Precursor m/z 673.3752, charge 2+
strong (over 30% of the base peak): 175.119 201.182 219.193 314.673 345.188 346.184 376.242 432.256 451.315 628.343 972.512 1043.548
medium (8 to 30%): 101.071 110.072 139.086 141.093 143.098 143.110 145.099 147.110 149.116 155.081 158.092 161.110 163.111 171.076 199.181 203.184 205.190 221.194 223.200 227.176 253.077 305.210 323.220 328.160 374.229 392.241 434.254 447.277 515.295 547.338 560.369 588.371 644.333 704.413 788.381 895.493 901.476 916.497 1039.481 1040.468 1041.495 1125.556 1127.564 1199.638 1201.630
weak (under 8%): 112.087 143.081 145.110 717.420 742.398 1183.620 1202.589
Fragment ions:
ion	m/z
imm(H)	110.07
a2+	199.18
b2+	227.18
y1+	451.32
y2+	588.37
y3+	717.42
y5-H2O+	901.48
y6-H2O+	972.51
Interpretation: ILEAMAEHK[iTRAQ8plex], 35%
Observed mass: 1344.736 Da

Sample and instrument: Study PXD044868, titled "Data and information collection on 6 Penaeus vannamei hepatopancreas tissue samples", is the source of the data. Taxonomy: Penaeus vannamei. Experimental condition: material: hepatopancreas; treatment: white spot syndrome virus infection; time: 12 h post infection. The digest was prepared with trypsin. Mass spectrometer used: Q Exactive HF.